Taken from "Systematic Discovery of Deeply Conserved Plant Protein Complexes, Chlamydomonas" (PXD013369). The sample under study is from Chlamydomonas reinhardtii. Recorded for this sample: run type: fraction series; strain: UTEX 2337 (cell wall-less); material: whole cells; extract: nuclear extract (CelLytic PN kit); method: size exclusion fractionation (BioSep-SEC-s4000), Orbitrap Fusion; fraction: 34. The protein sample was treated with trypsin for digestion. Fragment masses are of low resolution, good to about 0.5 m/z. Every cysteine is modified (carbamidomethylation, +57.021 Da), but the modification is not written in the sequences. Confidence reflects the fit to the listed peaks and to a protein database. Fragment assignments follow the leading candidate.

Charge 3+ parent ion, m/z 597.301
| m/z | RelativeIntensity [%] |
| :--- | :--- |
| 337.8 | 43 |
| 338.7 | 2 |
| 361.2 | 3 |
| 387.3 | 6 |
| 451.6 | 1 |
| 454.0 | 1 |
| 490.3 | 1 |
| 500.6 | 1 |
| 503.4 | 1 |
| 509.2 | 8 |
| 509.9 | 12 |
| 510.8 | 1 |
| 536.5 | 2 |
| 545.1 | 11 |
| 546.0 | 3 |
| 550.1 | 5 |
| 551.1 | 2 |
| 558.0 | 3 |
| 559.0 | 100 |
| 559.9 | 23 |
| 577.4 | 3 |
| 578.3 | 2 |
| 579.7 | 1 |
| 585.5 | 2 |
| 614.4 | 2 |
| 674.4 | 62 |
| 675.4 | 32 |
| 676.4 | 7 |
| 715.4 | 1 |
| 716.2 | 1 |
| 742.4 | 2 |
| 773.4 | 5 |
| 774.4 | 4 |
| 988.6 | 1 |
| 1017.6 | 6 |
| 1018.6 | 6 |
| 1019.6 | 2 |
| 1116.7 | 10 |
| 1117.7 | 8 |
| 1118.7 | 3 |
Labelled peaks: 361.2 is y2, 490.3 is y3, 577.4 is y4, 674.4 is y5, 337.8 is y5^2+, 773.4 is y6, 387.3 is y6^2+, 742.4 is b7, 1017.6 is b9, 509.2 is b9^2+, 1116.7 is b10, 559.0 is b10^2+, 675.4 is y5 M+1, 1117.7 is b10 M+1
Candidate: KGIWAGEFQVPSEWR
Est. probability: 99%
Next best: n/a
Modifications: none
Explained intensity: 74%
Bonds covered: 6 of 14
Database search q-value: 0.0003
Organism: Chlamydomonas reinhardtii
Neutral mass: 1788.881 Da
Residues the ladder does not order: K1-E7, F8-Q9, W14-R15